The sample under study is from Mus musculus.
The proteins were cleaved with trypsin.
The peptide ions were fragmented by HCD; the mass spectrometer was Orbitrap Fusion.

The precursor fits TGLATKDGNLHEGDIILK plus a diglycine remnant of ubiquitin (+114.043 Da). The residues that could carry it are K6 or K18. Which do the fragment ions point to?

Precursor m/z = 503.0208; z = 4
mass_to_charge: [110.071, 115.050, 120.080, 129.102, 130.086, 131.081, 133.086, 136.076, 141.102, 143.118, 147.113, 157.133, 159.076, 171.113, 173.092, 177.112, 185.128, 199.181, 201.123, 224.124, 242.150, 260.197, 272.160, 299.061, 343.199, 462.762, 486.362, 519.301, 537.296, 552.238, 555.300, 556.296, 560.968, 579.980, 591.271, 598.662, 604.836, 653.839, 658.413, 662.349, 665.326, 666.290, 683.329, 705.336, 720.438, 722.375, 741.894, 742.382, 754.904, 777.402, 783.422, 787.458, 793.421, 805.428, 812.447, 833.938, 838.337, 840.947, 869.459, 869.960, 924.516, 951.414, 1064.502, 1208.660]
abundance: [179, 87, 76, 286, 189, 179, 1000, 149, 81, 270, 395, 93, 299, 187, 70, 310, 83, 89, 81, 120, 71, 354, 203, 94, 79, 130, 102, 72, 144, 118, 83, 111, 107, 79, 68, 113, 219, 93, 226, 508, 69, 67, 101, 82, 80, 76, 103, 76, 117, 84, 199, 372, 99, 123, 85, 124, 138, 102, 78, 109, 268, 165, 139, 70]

The site is K6, and the peptide is written TGLATK[+114.0429]DGNLHEGDIILK. For y1+ at 147.113, y12++ at 662.349 and y7+ at 787.458, K6 gives a match and placement on K18 gives none.

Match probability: 0.99
Fragment ions:
110.071,imm(H)
129.102,y1-H2O+
130.086,y1-NH3+
131.081,a2+
143.118,internal GL-CO
147.113,y1+
157.133,internal LA-CO
159.076,b2+
171.113,internal GL
173.092,internal AT
185.128,internal LA
242.150,internal GLA
260.197,y2+
272.160,b3+
343.199,b4+
462.762,y8++
486.362,y4+
519.301,y9++
556.296,y14+++
579.980,y15+++
604.836,y11++
653.839,y12-NH3++
658.413,y6+
662.349,y12++
783.422,y13++
787.458,y7+
833.938,y14++
869.459,y15++
869.960,y15++ iso1
924.516,y8+
1208.660,y11+